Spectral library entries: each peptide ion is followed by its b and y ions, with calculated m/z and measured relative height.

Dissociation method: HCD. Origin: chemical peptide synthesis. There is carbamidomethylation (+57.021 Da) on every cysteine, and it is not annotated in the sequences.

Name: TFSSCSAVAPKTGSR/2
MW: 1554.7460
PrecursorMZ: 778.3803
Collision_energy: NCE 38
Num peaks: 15
175.119 13 y1
249.123 47 b2
319.172 10 y3
336.155 10 b3
420.220 11 y4
548.315 7 y5
610.806 5 y12²⁺
645.368 100 y6
716.405 98 y7
815.473 54 y8
886.510 40 y9
973.543 58 y10
1133.573 31 y11
1220.605 17 y12
1307.637 37 y13

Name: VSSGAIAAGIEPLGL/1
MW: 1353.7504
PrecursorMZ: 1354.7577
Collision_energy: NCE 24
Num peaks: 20
399.260 26 y4
402.198 1 b5
515.282 7 b6
528.303 15 y5
586.320 9 b7
641.387 3 y6
657.357 19 b8
698.408 16 y7
714.378 19 b9
769.445 28 y8
827.462 45 b10
840.483 25 y9
953.567 5 y10
956.505 100 b11
1024.604 1 y11
1053.557 3 b12
1081.625 2 y12
1166.642 18 b13
1168.657 3 y13
1223.663 10 b14

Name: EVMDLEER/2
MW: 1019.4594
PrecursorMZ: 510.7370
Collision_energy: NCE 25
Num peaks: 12
175.119 7 y1
229.118 28 b2
304.162 22 y2
360.159 3 b3
396.681 45 y6²⁺
433.204 49 y3
446.216 2 y7²⁺
475.186 1 b4
546.288 47 y4
661.315 91 y5
792.356 100 y6
891.424 4 y7

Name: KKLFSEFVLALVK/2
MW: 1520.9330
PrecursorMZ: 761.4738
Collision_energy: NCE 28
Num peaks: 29
147.113 36 y1
246.181 41 y2
257.197 54 b2
359.265 21 y3
370.281 41 b3
430.302 20 y4
490.284 4 b8²⁺
517.350 23 b4
543.386 14 y5
546.826 15 b9²⁺
582.345 47 b10²⁺
604.382 7 b5
638.887 41 b11²⁺
642.455 8 y6
688.421 24 b12²⁺
697.426 100 y12²⁺
733.424 10 b6
789.523 16 y7
880.493 6 b7
918.566 14 y8
979.561 12 b8
1005.598 43 y9
1092.645 12 b9
1152.666 60 y10
1163.682 26 b10
1265.750 75 y11
1276.766 30 b11
1375.835 13 b12
1393.845 7 y12

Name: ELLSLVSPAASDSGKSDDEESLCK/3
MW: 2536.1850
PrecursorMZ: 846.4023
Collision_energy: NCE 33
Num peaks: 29
147.113 16 y1
243.134 100 b2
307.143 86 y2
356.218 17 b3
420.228 19 y3
443.250 15 b4
507.260 26 y4
556.334 6 b5
636.302 20 y5
677.793 6 y12²⁺
735.307 8 y13²⁺
765.345 18 y6
778.823 8 y14²⁺
814.341 25 y15²⁺
849.860 20 y16²⁺
880.372 19 y7
898.386 88 y17²⁺
941.902 63 y18²⁺
991.436 22 y19²⁺
995.399 9 y8
1082.431 36 y9
1091.494 8 y21²⁺
1210.526 6 y10
1267.547 16 y11
1354.579 32 y12
1556.638 27 y14
1627.675 8 y15
1698.712 12 y16
1882.797 6 y18

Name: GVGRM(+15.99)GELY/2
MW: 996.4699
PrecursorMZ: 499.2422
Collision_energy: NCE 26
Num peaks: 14
157.097 14 b2
182.081 81 y1
295.165 34 y2
352.163 15 b7²⁺
370.220 4 b4
408.705 29 b8²⁺
421.197 3 y7²⁺
470.731 3 y8²⁺
517.255 3 b5
574.277 4 b6
703.319 93 b7
784.366 2 y6
816.403 100 b8
841.387 58 y7

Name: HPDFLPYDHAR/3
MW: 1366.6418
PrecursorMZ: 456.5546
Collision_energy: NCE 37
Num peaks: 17
175.119 32 y1
192.111 9 y3²⁺
235.119 33 b2
246.156 19 y2
249.625 3 y4²⁺
331.156 4 y5²⁺
350.146 13 b3
379.683 15 y6²⁺
383.215 100 y3
497.214 53 b4
498.242 43 y4
610.298 27 b5
661.305 36 y5
758.358 59 y6
871.442 4 y7
1018.510 3 y8
1133.537 2 y9

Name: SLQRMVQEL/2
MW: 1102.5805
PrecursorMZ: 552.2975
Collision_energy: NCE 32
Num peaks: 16
132.102 44 y1
201.123 19 b2
261.145 6 y2
308.665 5 b5²⁺
329.182 3 b3
358.200 5 b6²⁺
389.203 6 y3
422.229 6 b7²⁺
485.283 22 b4
486.750 5 b8²⁺
616.324 38 b5
715.392 88 b6
775.413 16 y6
843.451 100 b7
903.472 44 y7
972.493 48 b8

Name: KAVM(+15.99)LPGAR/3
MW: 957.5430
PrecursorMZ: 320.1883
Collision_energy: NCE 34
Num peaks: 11
175.119 30 y1
200.139 2 b2
200.619 18 y4²⁺
223.625 3 b4²⁺
246.156 5 y2
299.208 45 b3
303.178 40 y3
400.230 100 y4
446.243 12 b4
513.314 2 y5
559.327 2 b5

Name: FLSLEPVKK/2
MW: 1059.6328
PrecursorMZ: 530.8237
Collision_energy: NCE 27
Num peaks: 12
147.113 4 y1
261.160 32 b2
275.208 4 y2
348.192 7 b3
400.747 13 y7²⁺
457.289 11 y8²⁺
471.329 18 y4
590.318 1 b5
600.372 9 y5
713.456 10 y6
800.488 100 y7
913.572 7 y8

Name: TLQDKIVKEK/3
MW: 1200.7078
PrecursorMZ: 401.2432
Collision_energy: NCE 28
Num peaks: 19
147.113 29 y1
215.139 37 b2
252.163 3 y4²⁺
276.155 29 y2
308.705 5 y5²⁺
343.198 3 b3
372.753 16 y6²⁺
404.250 37 y3
430.266 26 y7²⁺
458.225 5 b4
494.295 100 y8²⁺
503.319 55 y4
528.308 3 b9²⁺
550.837 95 y9²⁺
586.320 5 b5
616.403 26 y5
699.404 5 b6
744.498 13 y6
859.525 18 y7

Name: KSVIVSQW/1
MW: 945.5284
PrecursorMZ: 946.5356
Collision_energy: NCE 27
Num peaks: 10
216.134 4 b2
315.203 11 b3
420.188 10 y3
428.287 49 b4
519.256 9 y4
527.355 100 b5
614.387 45 b6
632.340 7 y5
742.446 68 b7
818.441 8 y7